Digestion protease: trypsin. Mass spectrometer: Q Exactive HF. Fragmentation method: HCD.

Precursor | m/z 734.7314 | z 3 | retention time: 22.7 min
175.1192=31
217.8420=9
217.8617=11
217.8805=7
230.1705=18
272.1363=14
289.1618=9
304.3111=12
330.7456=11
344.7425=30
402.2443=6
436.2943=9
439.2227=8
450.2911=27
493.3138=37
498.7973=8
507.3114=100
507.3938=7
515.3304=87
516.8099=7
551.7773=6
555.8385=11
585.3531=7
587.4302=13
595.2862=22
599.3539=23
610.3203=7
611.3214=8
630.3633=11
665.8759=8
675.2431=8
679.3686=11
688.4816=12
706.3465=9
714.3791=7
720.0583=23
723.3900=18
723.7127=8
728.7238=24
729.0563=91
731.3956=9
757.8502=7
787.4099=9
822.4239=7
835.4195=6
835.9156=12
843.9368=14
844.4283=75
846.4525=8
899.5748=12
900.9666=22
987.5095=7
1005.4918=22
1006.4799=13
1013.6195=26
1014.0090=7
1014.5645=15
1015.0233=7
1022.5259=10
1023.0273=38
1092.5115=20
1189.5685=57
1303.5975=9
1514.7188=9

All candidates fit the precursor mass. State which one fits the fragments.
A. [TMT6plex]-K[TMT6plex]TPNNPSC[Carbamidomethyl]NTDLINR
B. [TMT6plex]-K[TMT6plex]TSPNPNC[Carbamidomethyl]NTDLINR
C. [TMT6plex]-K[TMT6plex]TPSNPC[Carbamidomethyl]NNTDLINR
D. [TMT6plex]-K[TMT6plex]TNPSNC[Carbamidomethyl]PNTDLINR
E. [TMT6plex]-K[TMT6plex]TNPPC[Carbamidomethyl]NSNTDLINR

Answer A: [TMT6plex]-K[TMT6plex]TPNNPSC[Carbamidomethyl]NTDLINR. The counts of b and y ions that match are 25 for A, 16 for B, 14 for C, 18 for D and 17 for E.

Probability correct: 99%
Marked peaks: 175.1192 y1, 230.1705 cleaved tag, 272.1363 y2-17, 289.1618 y2, 344.7425 b2^2, 402.2443 y3, 450.2911 b4^2, 498.7973 b5-17^2, 507.3114 b5^2, 515.3304 y4, 555.8385 b6^2, 587.4302 b1, 595.2862 y10^2, 599.3539 b7^2, 630.3633 y5, 675.2431 int PSC[Carbamidomethyl]NTD, 679.3686 b8^2, 688.4816 b2, 714.3791 y6-17, 728.7238 precursor-18^3, 729.0563 precursor-17^3, 731.3956 y6, 757.8502 y13^2, 835.4195 b11-18^2, 835.9156 b11-17^2, 844.4283 b11^2, 899.5748 b4, 900.9666 b12^2, 1005.4918 y8, 1013.6195 b5, 1092.5115 y9, 1189.5685 y10, 1303.5975 y11, 1514.7188 y13